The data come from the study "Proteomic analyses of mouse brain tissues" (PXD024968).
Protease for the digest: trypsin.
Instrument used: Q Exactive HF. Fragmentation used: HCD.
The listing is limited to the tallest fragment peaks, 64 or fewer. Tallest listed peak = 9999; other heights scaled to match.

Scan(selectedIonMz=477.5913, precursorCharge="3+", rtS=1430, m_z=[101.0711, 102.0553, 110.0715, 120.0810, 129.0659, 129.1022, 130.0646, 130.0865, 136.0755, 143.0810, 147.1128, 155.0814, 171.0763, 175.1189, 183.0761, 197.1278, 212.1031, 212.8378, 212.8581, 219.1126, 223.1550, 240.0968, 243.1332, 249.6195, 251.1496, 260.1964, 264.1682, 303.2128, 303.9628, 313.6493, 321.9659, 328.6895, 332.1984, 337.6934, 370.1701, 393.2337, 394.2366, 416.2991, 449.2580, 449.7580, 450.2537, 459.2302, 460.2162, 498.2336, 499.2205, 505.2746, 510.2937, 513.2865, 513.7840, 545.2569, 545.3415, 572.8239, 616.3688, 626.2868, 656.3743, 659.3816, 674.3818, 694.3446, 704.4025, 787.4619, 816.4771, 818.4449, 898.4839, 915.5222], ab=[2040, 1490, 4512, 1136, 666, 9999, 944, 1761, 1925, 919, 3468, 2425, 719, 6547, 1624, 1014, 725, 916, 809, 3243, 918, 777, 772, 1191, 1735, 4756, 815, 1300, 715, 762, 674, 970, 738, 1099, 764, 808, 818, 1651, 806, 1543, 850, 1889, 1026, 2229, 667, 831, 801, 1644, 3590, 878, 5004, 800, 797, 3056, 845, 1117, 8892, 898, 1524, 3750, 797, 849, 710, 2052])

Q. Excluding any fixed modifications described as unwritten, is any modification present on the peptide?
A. No.

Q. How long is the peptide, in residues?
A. Number of residues: 12.

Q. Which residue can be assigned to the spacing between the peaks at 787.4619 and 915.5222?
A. The gap is 128.0603, which matches glutamine (Q), residue mass 128.0586.

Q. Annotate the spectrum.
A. 175.1189 -> y1+ +R, 303.2128 -> y2+ +K, 416.2991 -> y3+ +L, 545.3415 -> y4+ +E, 674.3818 -> y5+ +E, 337.6934 -> y5++, 787.4619 -> y6+ +I, 394.2366 -> y6++, 915.5222 -> y7+ +Q, 572.8239 -> y9++ +TQ, 264.1682 -> y4-H2O++, 656.3743 -> y5-H2O+, 328.6895 -> y5-H2O++, 898.4839 -> y7-NH3+, 449.2580 -> y7-H2O++, 449.7580 -> y7-NH3++, 513.2865 -> y8-H2O++, 513.7840 -> y8-NH3++, 183.0761 -> b2-NH3+, 370.1701 -> b4-H2O+, 498.2336 -> b5-H2O+, 499.2205 -> b5-NH3+, 626.2868 -> b6-H2O+, 101.0711 -> a1+, 243.1332 -> int IE, 102.0553 -> immonium E

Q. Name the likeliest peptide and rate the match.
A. QASTQQIEELKR (99%)

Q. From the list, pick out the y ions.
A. y1, y2, y3, y4, y5, y6, y7 and y9.